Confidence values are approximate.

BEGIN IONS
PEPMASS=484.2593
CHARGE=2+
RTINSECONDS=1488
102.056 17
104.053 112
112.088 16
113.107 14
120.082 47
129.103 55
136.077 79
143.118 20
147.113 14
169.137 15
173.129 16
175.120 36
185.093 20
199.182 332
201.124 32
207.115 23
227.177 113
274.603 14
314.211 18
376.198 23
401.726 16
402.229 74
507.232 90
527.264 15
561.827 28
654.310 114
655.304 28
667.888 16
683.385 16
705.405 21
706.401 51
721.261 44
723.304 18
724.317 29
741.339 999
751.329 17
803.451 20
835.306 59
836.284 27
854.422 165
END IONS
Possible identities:
1. ILSFMNSR (0.99)
Precursor mass error: +8.6 ppm | Bonds covered: 6 of 7 | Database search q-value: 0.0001 | Protein: Chemotaxis receptor methyltransferase CheR, N-terminal (DEACI_4018, A0A8S0Y4S7) | Residues: 45-52 | Neutral mass: 966.504 Da | Order taken from the database: N6-S7
Explained peaks: 104.053 immonium M, 112.088 immonium R-NH3, 120.082 immonium F, 173.129 int(LS-CO), 175.120 y1, 199.182 a2, 201.124 int(LS), 227.177 b2, 314.211 b3, 376.198 y3, 507.232 y4, 654.310 y5, 724.317 y6-NH3, 741.339 y6, 854.422 y7

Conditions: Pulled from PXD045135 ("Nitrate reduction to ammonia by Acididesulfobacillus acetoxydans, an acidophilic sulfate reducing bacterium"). The material is from Acididesulfobacillus acetoxydans. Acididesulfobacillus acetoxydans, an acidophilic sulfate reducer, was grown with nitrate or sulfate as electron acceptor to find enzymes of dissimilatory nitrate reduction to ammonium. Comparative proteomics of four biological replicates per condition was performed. Conditions of this sample: strain: DSM 29876; material: cells; medium: anoxic basal medium with glycerol and yeast extract; time: mid-exponential phase; treatment: sulfate as electron acceptor (20 mM sulfate). Digested with trypsin. Instrument = Orbitrap Exploris 480; fragmentation = HCD.